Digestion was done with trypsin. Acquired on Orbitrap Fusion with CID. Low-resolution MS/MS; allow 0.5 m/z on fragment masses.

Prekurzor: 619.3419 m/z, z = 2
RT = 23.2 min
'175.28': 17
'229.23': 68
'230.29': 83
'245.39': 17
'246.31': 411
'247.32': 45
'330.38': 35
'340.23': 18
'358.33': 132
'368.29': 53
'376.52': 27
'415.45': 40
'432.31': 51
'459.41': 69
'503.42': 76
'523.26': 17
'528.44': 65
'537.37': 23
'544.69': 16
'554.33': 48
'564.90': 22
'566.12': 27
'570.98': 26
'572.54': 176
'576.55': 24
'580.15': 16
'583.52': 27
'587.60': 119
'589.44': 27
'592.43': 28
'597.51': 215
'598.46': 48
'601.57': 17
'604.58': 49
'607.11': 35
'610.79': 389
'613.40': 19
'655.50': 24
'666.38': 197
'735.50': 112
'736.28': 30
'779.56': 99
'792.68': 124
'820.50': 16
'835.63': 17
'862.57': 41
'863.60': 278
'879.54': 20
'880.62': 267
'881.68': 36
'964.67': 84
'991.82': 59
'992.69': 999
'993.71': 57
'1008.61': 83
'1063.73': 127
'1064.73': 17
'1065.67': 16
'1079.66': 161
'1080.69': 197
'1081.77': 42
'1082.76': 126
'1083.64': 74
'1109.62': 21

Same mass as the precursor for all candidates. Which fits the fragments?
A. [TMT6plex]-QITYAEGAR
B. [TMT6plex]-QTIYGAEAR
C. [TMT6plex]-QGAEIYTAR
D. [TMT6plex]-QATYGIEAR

B fits best. The matched b and y ions number 11 for A, 14 for B, 8 for C and 7 for D.

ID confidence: confident
Explained peaks: 992.69 [b7]; 246.31 [y2]; 610.79 [precursor-18^2+]; 863.60 [b6]; 880.62 [y8]; 666.38 [y6]; 572.54 [b3]; 358.33 [b1]; 1063.73 [b8]; 792.68 [b5]; 735.50 [b4]; 779.56 [y7]; 964.67 [a7]; 503.42 [y5]; 459.41 [b2]; 229.23 [y2-17]; 993.71 [b7 M+1]; 862.57 [y8-18]; 881.68 [y8 M+1]; 330.38 [a1]; 1064.73 [b8 M+1]; 175.28 [y1]